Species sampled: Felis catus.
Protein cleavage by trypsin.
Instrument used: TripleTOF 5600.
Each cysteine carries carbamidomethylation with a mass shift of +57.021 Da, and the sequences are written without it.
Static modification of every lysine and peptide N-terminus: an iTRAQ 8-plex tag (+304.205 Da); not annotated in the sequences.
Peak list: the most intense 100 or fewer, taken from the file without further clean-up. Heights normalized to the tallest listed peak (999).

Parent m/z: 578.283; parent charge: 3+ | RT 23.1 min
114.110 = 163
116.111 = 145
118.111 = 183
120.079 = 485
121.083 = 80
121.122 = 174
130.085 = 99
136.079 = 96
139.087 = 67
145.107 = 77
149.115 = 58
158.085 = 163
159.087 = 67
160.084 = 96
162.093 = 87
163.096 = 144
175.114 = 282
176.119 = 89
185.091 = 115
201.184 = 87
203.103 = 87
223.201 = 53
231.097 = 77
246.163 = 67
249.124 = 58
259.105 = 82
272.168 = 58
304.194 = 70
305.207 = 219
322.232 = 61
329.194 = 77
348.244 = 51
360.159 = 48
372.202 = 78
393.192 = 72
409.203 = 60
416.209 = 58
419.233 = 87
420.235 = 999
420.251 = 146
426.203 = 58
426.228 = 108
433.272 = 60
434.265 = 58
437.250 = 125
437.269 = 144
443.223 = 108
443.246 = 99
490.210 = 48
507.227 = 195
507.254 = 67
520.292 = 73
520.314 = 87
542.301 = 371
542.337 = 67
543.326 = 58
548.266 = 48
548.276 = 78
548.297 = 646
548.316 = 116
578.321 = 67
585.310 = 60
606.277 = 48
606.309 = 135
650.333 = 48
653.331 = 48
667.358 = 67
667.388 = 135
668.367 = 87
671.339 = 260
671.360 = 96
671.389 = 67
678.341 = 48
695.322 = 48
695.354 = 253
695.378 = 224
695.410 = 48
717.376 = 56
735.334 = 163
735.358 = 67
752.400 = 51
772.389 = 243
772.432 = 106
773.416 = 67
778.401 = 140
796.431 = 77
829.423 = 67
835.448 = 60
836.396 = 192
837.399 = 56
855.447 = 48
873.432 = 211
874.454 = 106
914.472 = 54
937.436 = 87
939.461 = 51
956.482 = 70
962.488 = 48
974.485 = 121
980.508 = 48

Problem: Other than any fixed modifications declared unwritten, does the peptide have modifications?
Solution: Yes. The peptide carries the following: oxidation on M10.

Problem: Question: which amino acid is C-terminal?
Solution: Arginine (R)

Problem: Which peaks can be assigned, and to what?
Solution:
* 393.192 = y3 +M(+15.99)AR
* 507.227 = y4 +N
* 606.309 = y5 +V
* 735.334 = y6 +E
* 836.396 = y7 +T
* 937.436 = y8 +T
* 420.235 = b1 +D
* 548.297 = b2 +Q
* 695.378 = b3 +F
* 329.194 = y3-64
* 490.210 = y4-17
* 542.301 = y5-64
* 772.389 = y7-64
* 974.485 = y9-64
* 678.341 = b3-17
* 778.401 = b4-18
* 980.508 = b6-18
* 520.292 = a2
* 667.358 = a3
* 114.110 = reporter
* 116.111 = reporter
* 118.111 = reporter
* 121.122 = reporter
* 837.399 = y7 isotope

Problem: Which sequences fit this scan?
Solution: DQFTTTEVNM(+15.99)AR
Match confidence: very strong

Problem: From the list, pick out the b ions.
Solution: b1, b2 and b3.

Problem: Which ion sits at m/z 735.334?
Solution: Identity of m/z 735.334: y6 - the last 6 residues (EVNMAR), charge 1+.

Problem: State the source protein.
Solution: Prefoldin subunit 3 (VBP1, A0ABI7VUC2), residues 167 to 178.

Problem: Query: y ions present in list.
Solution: y3, y4, y5, y6, y7 and y8.